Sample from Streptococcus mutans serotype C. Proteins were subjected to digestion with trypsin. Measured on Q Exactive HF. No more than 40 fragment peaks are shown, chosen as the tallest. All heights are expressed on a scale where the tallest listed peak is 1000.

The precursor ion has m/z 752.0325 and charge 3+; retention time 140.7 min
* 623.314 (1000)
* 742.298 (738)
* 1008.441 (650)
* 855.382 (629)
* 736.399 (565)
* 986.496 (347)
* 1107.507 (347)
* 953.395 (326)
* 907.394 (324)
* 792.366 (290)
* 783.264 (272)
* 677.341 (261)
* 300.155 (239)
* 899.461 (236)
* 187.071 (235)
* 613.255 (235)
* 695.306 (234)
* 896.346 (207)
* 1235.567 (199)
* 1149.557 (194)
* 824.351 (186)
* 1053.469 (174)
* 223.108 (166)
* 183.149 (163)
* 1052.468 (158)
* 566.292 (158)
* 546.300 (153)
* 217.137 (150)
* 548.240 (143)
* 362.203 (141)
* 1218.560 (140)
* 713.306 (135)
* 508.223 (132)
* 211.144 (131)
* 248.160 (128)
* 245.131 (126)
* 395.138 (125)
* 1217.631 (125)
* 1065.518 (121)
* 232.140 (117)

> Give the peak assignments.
[(232.140, "y2 +GR"), (546.300, "y5 +NSI"), (677.341, "y6 +M"), (792.366, "y7 +D"), (907.394, "y8 +D"), (1008.441, "y9 +T"), (1107.507, "y10 +V"), (1235.567, "y11 +Q"), (187.071, "b2 +GE"), (300.155, "b3 +L"), (395.138, "int. SC(cam)F"), (508.223, "int. SC(cam)FL")]

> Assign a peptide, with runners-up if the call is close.
#1 GELVSC(cam)FLIQVTDDMNSIGR (99%)
Likely also present: IMLETDVVGQLVEEFSNRGD [z=3] - b2 245.131, y5 548.240, y6 695.306, y7 824.351, y8 953.395, y9 1052.468